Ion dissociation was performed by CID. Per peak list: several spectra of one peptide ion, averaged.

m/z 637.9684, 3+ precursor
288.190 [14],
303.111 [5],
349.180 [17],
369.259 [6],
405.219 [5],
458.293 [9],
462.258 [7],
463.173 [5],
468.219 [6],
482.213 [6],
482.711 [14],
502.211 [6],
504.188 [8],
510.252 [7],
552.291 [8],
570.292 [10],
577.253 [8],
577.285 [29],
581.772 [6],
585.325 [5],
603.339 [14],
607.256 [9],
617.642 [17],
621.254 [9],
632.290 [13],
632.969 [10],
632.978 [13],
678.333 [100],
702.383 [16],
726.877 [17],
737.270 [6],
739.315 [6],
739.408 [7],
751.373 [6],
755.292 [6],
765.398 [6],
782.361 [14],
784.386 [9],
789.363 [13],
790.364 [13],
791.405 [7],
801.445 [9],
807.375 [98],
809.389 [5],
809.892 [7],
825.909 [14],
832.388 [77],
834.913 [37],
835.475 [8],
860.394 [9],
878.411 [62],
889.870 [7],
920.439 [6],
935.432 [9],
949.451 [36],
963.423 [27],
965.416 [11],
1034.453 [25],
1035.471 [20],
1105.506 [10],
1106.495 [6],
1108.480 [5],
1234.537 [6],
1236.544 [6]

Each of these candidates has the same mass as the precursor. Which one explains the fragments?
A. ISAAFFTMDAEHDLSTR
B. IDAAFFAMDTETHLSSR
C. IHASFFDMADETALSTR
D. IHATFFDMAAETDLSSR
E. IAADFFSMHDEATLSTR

D: IHATFFDMAAETDLSSR. The b and y ion matches total 0 for A, 4 for B, 1 for C, 15 for D and 0 for E.

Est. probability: 0.99
Peaks accounted for: 678.333 y6, 807.375 y7, 832.388 b7, 878.411 y8, 949.451 y9, 577.285 y5, 963.423 b8, 1034.453 b9, 1035.471 b9+i, 349.180 y3, 782.361 b14^2, 790.364 y7-NH3, 789.363 y7-H2O, 632.290 prec-NH3^3, 1105.506 b10, 570.292 b5, 860.394 y8-H2O, 935.432 a8, 552.291 b5-H2O, 462.258 y4, 482.213 b8^2, 1234.537 b11, 1106.495 b10+i, 405.219 b4-H2O